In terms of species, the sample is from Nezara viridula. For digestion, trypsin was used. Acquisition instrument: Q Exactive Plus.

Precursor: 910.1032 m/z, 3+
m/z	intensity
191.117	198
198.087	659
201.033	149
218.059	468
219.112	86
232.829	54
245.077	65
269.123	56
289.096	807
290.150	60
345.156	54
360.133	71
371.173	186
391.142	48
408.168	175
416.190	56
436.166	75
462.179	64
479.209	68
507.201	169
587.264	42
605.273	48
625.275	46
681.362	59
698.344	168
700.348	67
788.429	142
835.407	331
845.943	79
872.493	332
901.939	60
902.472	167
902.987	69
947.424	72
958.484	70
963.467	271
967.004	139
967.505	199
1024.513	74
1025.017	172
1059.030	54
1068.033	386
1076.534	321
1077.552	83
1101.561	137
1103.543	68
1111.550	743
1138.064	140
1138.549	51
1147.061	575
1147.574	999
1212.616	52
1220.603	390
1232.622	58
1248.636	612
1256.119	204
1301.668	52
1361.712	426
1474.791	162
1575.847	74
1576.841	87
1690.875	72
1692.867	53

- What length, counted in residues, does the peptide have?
  The peptide is 25 residues long.

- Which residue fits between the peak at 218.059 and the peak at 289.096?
  The difference is 71.037, which corresponds to alanine (A), residue mass 71.037.

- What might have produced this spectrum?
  {"GC(+57.02)AFASSDELDTLLTALQHSSSYVR": "99%"}

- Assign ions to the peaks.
  internal AF-CO = 191.117, b2 = 218.059, internal AF = 219.112, internal DE = 245.077, b3 = 289.096, internal AFA = 290.150, a4 = 408.168, b4 = 436.166, a5 = 479.209, b5 = 507.201, y12++ = 681.362, y6 = 698.344, y14++ = 788.429, y7 = 835.407, y15++ = 845.943, y16++ = 902.472, y17-NH3++ = 958.484, y8 = 963.467, y17++ = 967.004, y17++ iso1 = 967.505, y18++ = 1024.513, y18++ iso1 = 1025.017, y19-H2O++ = 1059.030, y19++ = 1068.033, y9 = 1076.534, y20++ = 1111.550, y21-H2O++ = 1138.064, y21-NH3++ = 1138.549, y21++ = 1147.061, y10 = 1147.574, y22++ = 1220.603, y11 = 1248.636, y23++ = 1256.119, y12 = 1361.712, y13 = 1474.791, y14 = 1575.847, y14 iso1 = 1576.841, y15 = 1690.875